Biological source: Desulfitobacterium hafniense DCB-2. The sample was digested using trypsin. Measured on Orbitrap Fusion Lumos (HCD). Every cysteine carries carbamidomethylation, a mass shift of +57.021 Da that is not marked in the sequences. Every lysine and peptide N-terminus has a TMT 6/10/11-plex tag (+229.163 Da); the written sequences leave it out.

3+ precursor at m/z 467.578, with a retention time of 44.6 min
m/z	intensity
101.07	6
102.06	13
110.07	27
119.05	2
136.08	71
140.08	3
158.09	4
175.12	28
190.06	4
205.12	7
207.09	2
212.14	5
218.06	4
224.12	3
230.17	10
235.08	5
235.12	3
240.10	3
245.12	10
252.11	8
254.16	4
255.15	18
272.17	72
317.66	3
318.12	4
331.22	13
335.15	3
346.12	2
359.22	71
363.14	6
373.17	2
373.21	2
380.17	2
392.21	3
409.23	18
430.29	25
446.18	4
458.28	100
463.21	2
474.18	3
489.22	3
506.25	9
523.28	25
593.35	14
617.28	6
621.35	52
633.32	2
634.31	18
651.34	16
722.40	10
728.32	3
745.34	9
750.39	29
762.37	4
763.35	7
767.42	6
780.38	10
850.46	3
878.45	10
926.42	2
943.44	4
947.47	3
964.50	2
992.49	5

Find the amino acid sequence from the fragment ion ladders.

For precursor m/z 467.578 and charge 3+: neutral mass 1399.712 Da.

y series, read from the C-terminus, beginning at water plus a proton (19.018):
y1 175.12: +156.10 = R
y2 272.17: +97.05 = P
y3 409.23: +137.06 = H
y4 523.28: +114.05 = N
y5 651.34: +128.06 = Q
y6 780.38: +129.04 = E
y7 943.44: +163.06 = Y
What is left from the last y ion to MH+: 457.28 = a gap consistent with D + L/I, or E + V, after taking off the terminal +229.16

Reading from the N-terminal end, the b series starts at a proton (1.007):
b1 359.22: +358.21 = E with the terminal +229.16
b2 458.28: +99.06 = V
b3 621.35: +163.07 = Y
b4 750.39: +129.04 = E
b5 878.45: +128.06 = Q
b6 992.49: +114.04 = N
Gap from the last b ion to MH+ - H2O: 390.22 = an unresolved gap

Match = EVYEQNHPR, mass (calc.) = 1399.705 Da.

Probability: 0.99
What each peak is:
101.07,imm Q
102.06,imm E
110.07,imm H
136.08,imm Y
158.09,y1-NH3
175.12,y1
205.12,y3++
224.12,int(NH-CO)
230.17,cleaved tag
235.12,int(HP)
252.11,int(NH)
254.16,y2-H2O
255.15,y2-NH3
272.17,y2
317.66,y5-NH3++
331.22,a1
359.22,b1
380.17,int(QNH)
392.21,y3-NH3
409.23,y3
430.29,a2
458.28,b2
506.25,y4-NH3
523.28,y4
593.35,a3
621.35,b3
634.31,y5-NH3
651.34,y5
722.40,a4
750.39,b4
762.37,y6-H2O
763.35,y6-NH3
780.38,y6
850.46,a5
878.45,b5
926.42,y7-NH3
943.44,y7
964.50,a6
992.49,b6